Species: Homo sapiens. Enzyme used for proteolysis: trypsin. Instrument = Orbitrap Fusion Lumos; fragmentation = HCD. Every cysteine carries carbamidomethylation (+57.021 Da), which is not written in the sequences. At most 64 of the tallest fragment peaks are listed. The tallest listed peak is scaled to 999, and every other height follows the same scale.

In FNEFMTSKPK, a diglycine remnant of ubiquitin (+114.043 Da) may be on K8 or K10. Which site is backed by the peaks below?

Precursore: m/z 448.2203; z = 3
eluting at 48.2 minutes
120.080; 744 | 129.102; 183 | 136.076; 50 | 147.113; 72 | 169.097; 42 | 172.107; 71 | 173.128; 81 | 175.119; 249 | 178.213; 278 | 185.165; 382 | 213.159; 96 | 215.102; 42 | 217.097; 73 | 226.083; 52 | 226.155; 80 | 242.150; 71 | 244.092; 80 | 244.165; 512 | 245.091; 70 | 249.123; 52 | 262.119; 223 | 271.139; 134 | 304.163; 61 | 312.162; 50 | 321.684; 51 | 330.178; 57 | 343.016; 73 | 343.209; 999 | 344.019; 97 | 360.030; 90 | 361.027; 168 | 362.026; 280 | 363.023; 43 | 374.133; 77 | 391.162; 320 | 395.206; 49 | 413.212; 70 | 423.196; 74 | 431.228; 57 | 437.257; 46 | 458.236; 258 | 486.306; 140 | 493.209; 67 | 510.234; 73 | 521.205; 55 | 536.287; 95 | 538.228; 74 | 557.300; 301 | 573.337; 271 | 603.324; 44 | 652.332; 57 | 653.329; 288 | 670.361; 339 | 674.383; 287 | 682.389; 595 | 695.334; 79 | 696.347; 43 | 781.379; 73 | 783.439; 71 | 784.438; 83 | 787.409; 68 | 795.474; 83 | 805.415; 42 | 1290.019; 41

The fragment evidence, y1+ at 147.113 and y2+ at 244.165, agrees with K8 but not with K10. The modification is placed on K8, which gives FNEFMTSK[+114.0429]PK.

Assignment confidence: very high, 99%
Labelled peaks:
- imm F, 120.080
- y1-H2O+, 129.102
- y1+, 147.113
- y2-H2O+, 226.155
- y2+, 244.165
- b2-NH3+, 245.091
- b2+, 262.119
- b3-NH3+, 374.133
- b3+, 391.162
- internal TSK[+114.0429]-H2O, 413.212
- internal TSK[+114.0429], 431.228
- y3+, 486.306
- a4+, 510.234
- b4-NH3+, 521.205
- b4+, 538.228
- y4+, 573.337
- y5+, 674.383
- y6-H2O+, 787.409
- y6+, 805.415